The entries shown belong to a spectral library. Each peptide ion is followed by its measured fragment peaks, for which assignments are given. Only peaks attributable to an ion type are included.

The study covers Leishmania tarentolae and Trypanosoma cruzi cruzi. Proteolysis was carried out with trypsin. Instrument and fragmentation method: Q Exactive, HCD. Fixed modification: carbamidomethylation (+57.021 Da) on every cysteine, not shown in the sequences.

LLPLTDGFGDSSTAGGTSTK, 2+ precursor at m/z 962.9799
147.113 11 y1
183.149 100 LP-CO internal
199.181 46 a2
211.144 75 LP internal
215.139 6 LT internal
227.176 28 b2
230.150 3 y2-H2O
248.160 12 y2
274.103 8 TDG internal
294.181 11 PLT-H2O internal
312.191 45 PLT internal
324.228 23 b3
330.166 3 LTD internal
335.193 16 y3
425.277 4 LPLT internal
427.219 58 PLTD internal
436.239 6 y4
437.312 3 b4
484.241 10 PLTDG internal
493.263 11 y5
550.283 33 y6
603.311 15 y7-H2O
621.319 18 y7
631.313 10 PLTDGF internal
722.365 13 y8
809.402 13 y9
840.887 10 y18-H2O^2
849.892 38 y18^2
857.478 3 b8
896.433 36 y10
1011.463 21 y11
1068.480 78 y12
1215.553 21 y13
1272.574 55 y14
1387.597 43 y15
1470.641 6 y16-H2O
1488.647 62 y16
1601.727 14 y17
1698.796 21 y18
How sure: confident

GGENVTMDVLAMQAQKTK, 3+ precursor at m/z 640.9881
147.113 48 y1
216.100 16 a3
226.083 30 b3-H2O
244.093 73 b3
248.160 35 y2
341.110 23 b4-NH3
346.143 22 MDV internal
348.121 75 TMD internal
358.137 20 b4
376.254 16 y3
440.175 26 b5-NH3
447.192 34 VTMD internal
457.204 25 b5
504.312 17 y4
575.350 38 y5
682.362 22 y12^2
703.412 28 y6
732.881 35 y13^2
834.453 49 y7
905.484 100 y8
1018.576 62 y9
1117.631 23 y10
1232.669 29 y11
How sure: confident

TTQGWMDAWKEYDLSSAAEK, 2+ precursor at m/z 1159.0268
159.091 27 imm. W
175.107 13 a2
185.092 24 b2-H2O
186.087 16 QG internal
203.101 12 b2
230.113 15 TQ internal
244.108 16 GW internal
258.145 46 y2-H2O
276.155 52 y2
313.151 28 b3-H2O
331.161 13 b3
347.192 82 y3
370.171 10 b4-H2O
372.165 15 QGW internal
388.182 53 b4
418.229 51 y4
505.261 52 y5
546.267 45 a5
556.251 24 b5-H2O
574.263 34 b5
592.294 79 y6
687.285 12 b6-H2O
705.385 82 y7
802.315 11 b7-H2O
863.370 9 a8
873.356 20 b8-H2O
891.364 22 b8
983.467 54 y9
993.950 21 y17^2
1049.464 26 y18-NH3^2
1057.981 10 y18^2
1058.474 17 y18^2 M+1
1059.434 10 b9-H2O
1077.451 23 b9
1094.498 20 y10-H2O
1108.505 10 y19^2
1112.511 77 y10
1150.024 10 precursor-H2O^2
1150.520 24 precursor-NH3^2
1222.597 9 y11-H2O
1240.606 100 y11
1334.586 21 b11
1426.684 73 y12
1497.714 72 y13
1725.769 14 b14
1743.788 65 y15
1929.866 11 y16
1986.907 20 y17
How sure: confident

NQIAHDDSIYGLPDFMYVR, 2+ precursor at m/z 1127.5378
175.119 28 y1
209.103 11 AH internal
215.114 3 a2
226.082 17 b2-NH3
243.109 100 b2
253.093 7 HD internal
274.187 6 y2
324.129 5 AHD internal
328.198 4 a3
339.167 7 b3-NH3
356.192 51 b3
360.153 4 PDF internal
368.120 6 HDD internal
410.203 5 b4-NH3
427.229 20 b4
437.255 10 y3
439.157 6 AHDD internal
455.150 3 HDDS internal
536.294 10 a5
547.262 3 b5-NH3
564.289 18 b5
568.290 6 y4
679.315 13 b6
715.359 51 y5
794.342 13 b7
830.389 3 y6
881.372 15 b8
914.413 3 y15^2
927.437 80 y7
966.465 5 a9
976.446 14 b9-H2O
994.460 13 b9
1040.514 8 y8
1097.544 41 y9
1119.013 3 precursor-NH3^2
1157.519 10 b10
1214.541 8 b11
1260.608 49 y10
1299.636 6 a12
1327.627 22 b12
1373.693 13 y11
1460.722 26 y12
1539.701 5 b14
1575.751 22 y13
1690.786 35 y14
1827.835 27 y15
1898.873 26 y16
2011.954 5 y17
How sure: confident